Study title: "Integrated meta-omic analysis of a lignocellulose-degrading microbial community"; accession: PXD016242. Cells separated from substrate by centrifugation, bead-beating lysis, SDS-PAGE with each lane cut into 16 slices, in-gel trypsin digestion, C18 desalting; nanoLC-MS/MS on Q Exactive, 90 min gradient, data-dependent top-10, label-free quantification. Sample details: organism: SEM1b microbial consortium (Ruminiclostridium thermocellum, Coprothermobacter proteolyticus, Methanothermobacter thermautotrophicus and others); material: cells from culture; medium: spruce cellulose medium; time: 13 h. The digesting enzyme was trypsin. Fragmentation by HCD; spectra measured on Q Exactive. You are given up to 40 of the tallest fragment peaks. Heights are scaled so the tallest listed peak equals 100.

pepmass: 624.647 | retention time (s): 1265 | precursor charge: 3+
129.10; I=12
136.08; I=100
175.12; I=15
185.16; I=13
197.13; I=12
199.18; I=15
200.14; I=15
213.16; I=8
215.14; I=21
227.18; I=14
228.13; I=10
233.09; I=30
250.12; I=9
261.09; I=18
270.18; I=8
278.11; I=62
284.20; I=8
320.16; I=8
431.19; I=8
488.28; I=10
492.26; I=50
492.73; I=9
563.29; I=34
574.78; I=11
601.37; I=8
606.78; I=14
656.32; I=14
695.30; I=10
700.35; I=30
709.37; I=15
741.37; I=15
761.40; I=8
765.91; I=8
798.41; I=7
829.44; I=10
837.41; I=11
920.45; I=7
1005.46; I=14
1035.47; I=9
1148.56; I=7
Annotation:
- immonium Y, 136.08
- y1, 175.12
- LV-CO internal, 185.16
- NL-CO internal, 200.14
- LV internal, 213.16
- NL internal, 228.13
- a2, 250.12
- b2-NH3, 261.09
- GLV internal, 270.18
- b2, 278.11
- LGL internal, 284.20
- b4-NH3, 431.19
- y4, 492.26
- y8^2+, 492.73
- y5, 563.29
- y10-CH4SO^2+, 574.78
- y10^2+, 606.78
- y11^2+, 656.32
- y6, 700.35
- y13-CH4SO^2+, 709.37
- y13^2+, 741.37
- y7, 837.41
- y8-CH4SO, 920.45
- y9-CH4SO, 1035.47
- y10-CH4SO, 1148.56
Best candidate: YNLGLVLDM(+15.99)HHAPGYR 0.99
PTMs: oxidation on M9 | Molecular formula: C84H126N24O23S | Bonds covered: 10 of 15 | Organism: Acetivibrio thermocellus | Residues whose order the peaks leave open: Y1-N2, G4-L5, L7-D8, P13-Y15